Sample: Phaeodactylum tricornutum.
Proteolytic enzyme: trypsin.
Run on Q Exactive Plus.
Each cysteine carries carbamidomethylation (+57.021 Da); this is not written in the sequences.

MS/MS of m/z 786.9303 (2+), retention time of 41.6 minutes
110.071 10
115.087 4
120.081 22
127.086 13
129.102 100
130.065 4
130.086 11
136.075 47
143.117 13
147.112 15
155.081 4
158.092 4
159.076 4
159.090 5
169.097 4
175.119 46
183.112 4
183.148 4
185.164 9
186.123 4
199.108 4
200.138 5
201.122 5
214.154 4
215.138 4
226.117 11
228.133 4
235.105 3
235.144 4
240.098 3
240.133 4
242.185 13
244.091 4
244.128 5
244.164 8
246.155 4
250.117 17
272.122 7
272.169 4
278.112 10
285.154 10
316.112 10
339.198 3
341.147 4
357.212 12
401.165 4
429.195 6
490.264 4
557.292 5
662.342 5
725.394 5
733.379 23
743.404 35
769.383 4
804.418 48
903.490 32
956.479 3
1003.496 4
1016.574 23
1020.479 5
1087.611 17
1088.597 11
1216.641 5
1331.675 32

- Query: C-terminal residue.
  Arginine, i.e. R.

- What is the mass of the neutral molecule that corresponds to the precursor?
  The m/z less the proton mass (1.00728), all multiplied by 2, is 1571.846 Da.

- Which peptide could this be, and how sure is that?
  {"IKDEALVAAATLSDR": 0.99}

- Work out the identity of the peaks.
  y1-NH3	158.092
y1	175.119
int. AAT-H2O	226.117
b2	242.185
int. AAT	244.128
int. DEA	316.112
b3-H2O	339.198
b3	357.212
int. DEAL	429.195
y4	490.264
b5	557.292
y6	662.342
y7	733.379
y8	804.418
y9	903.490
y10	1016.574
y11	1087.611
y12	1216.641
y13	1331.675

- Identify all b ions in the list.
  b2, b3 and b5.

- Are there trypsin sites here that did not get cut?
  1, located after K2.

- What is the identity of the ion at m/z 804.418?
  The peak at m/z 804.418 is y8: the last 8 residues (AAATLSDR), charge 1+.